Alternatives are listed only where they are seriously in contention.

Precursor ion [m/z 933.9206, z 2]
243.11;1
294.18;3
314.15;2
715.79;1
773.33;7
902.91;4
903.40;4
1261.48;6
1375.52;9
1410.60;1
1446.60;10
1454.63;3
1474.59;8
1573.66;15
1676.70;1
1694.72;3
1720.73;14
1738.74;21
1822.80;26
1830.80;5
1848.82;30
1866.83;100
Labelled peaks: y(2) +FK = 294.18 | y(12) = 1454.63 | b(3) +GAN = 243.11 | b(4) +A = 314.15 | b(12) = 1261.48 | b(13) +N = 1375.52 | b(14) +V = 1474.59 | b(15) +V = 1573.66 | b(16) +F = 1720.73 | a(14) = 1446.60 | precursor = 1866.83
Proposed sequence: GANAVGYTNYPDNVVFK + a calcium ion in place of two protons (+37.947 Da) (site open) - 90%
Source protein: Pyruvate carboxylase, mitochondrial (PC, P11498)
Precursor neutral mass: 1865.827 Da

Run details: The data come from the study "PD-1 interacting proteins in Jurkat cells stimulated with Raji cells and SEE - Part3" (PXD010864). Organism of origin: Homo sapiens. Affinity purification-mass spectrometry of Twin-Strep-tagged PD-1 expressed in Jurkat T cells to define the PD-1 interactome after contact with Raji B cells, with or without PD-L1 and the superantigen SEE. Cells were lysed before or 2 and 5 min after contact, with untagged PD-1 Jurkat cells as specificity controls, in three biological replicates. The runs here are peak lists from data-dependent runs used for spectral library building. Digestion: trypsin. Instrument for these spectra: Orbitrap Fusion Lumos. The peak lists were processed by MaxQuant, which moves fragments of known charge to their 1+ m/z.